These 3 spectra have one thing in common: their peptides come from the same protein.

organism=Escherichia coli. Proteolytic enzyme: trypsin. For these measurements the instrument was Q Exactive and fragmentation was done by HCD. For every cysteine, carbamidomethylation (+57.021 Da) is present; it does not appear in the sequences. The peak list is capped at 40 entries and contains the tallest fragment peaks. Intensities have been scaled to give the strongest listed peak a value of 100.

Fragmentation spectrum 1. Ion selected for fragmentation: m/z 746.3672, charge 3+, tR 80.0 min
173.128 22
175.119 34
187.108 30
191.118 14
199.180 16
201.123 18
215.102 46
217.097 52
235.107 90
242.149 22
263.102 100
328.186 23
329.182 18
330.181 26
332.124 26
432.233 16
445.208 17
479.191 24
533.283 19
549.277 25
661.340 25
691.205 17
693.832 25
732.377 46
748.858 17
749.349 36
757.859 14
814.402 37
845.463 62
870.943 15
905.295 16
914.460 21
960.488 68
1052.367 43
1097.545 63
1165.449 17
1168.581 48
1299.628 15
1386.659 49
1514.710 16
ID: FDFSILQSMAHDLAQTAWR
Estimated probability: 0.99
Not ruled out: none in contention
Ions assigned:
  175.119 y1
  432.233 y3
  533.283 y4
  661.340 y5
  732.377 y6
  845.463 y7
  960.488 y8
  1097.545 y9
  549.277 y9 2+
  1168.581 y10
  1299.628 y11
  1386.659 y12
  693.832 y12 2+
  1514.710 y13
  757.859 y13 2+
  814.402 y14 2+
  870.943 y15 2+
  914.460 y16 2+
  263.102 b2
  748.858 y13-H2O 2+
  749.349 y13-NH3 2+
  479.191 b4-H2O
  235.107 a2
  173.128 internal SI-CO
  201.123 internal SI
  242.149 internal LQ
  329.182 internal LQS

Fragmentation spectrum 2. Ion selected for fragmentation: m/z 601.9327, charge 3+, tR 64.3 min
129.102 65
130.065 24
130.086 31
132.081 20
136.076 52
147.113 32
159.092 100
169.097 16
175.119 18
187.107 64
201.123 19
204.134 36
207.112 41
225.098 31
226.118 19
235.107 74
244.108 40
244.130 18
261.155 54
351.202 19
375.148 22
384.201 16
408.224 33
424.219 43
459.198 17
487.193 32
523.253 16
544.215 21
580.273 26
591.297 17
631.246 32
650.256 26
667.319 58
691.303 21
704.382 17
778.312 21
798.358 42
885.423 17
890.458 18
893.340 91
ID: DFSHYQDIMGWYNK
Estimated probability: 0.99
Not ruled out: none in contention
Ions assigned:
  147.113 y1
  261.155 y2
  424.219 y3
  667.319 y5
  798.358 y6
  487.193 b4
  650.256 b5
  778.312 b6
  893.340 b7
  129.102 y1-H2O
  130.086 y1-NH3
  244.130 y2-NH3
  235.107 a2
  459.198 a4
  225.098 internal SH
  244.108 internal GW
  375.148 internal MGW
  544.215 internal HYQD
  136.076 Imm-Y
  159.092 Imm-W

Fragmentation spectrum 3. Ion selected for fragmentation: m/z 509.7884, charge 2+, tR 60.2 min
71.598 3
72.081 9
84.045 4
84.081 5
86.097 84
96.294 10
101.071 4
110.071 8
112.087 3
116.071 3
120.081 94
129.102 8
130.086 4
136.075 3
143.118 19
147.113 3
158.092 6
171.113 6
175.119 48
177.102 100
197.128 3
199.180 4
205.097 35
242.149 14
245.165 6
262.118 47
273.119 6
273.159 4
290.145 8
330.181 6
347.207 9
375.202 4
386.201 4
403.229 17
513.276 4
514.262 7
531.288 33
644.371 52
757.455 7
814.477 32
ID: GFGLLQLDR
Estimated probability: 0.99
Not ruled out: none in contention
Ions assigned:
  175.119 y1
  290.145 y2
  403.229 y3
  531.288 y4
  644.371 y5
  757.455 y6
  814.477 y7
  205.097 b2
  262.118 b3
  375.202 b4
  158.092 y1-NH3
  273.119 y2-NH3
  386.201 y3-NH3
  513.276 y4-H2O
  514.262 y4-NH3
  177.102 a2
  347.207 a4
  143.118 internal GL-CO
  171.113 internal GL
  242.149 internal LQ
  84.045 Imm-Q-NH3
  86.097 Imm-L/I
  101.071 Imm-Q
  112.087 Imm-R-NH3
  120.081 Imm-F

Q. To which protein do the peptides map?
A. Glucans biosynthesis protein D (mdoD, Q8X9V1).

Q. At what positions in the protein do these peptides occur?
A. FDFSILQSMAHDLAQTAWR (45-63), GFGLLQLDR (336-344), DFSHYQDIMGWYNK (345-358).

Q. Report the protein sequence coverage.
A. 42 of 551 residues, which is 8%.